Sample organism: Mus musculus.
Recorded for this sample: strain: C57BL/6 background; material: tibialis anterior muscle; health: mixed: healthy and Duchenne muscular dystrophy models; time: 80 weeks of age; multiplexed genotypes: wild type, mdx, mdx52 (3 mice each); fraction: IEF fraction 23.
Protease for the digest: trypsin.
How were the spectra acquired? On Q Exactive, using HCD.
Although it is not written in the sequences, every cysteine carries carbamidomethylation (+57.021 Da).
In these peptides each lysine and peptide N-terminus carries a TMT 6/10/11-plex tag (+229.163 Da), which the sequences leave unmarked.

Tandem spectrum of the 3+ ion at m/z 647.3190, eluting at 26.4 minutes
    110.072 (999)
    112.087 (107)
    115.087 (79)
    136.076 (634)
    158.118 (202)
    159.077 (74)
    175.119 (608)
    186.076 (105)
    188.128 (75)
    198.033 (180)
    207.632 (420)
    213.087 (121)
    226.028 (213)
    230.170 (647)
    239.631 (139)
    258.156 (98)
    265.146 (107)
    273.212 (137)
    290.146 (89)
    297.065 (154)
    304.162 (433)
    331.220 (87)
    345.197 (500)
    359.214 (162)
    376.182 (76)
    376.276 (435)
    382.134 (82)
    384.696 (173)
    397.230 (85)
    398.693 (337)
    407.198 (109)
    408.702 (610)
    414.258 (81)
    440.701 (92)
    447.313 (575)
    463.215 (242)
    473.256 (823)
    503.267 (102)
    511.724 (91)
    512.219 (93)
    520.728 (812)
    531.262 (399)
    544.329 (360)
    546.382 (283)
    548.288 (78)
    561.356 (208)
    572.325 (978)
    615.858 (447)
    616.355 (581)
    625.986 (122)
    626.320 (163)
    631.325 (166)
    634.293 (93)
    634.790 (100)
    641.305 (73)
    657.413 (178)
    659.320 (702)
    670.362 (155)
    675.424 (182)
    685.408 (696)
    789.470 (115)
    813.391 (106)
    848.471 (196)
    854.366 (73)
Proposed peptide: DQVIYPDSAEDM[+15.9949]RR
Confidence in the match: 0.99
Chemical formula: C78[13C]4H131N22[15N]O29S | Calculated monoisotopic mass: 1938.9308 Da | Mass error: +2.2 ppm | Protein match: ATP-binding cassette sub-family D member 1 (Abcd1, P48410) | Protein positions: 555-568 | Residues whose order the peaks leave open: P6-D7, S8-D11
Peak annotations:
ion	m/z
imm. R-NH3	112.087
imm. Y	136.076
y1	175.119
y3-CH4SO^2+	207.632
intact tag	230.170
y3^2+	239.631
y2	331.220
b1	345.197
y7-CH4SO^2+	408.702
y3-CH4SO	414.258
y7^2+	440.701
b2	473.256
a3	544.329
b3	572.325
parent-CH4SO^3+	625.986
parent-CH4SO^3+ M+1	626.320
a4	657.413
b4	685.408
b5	848.471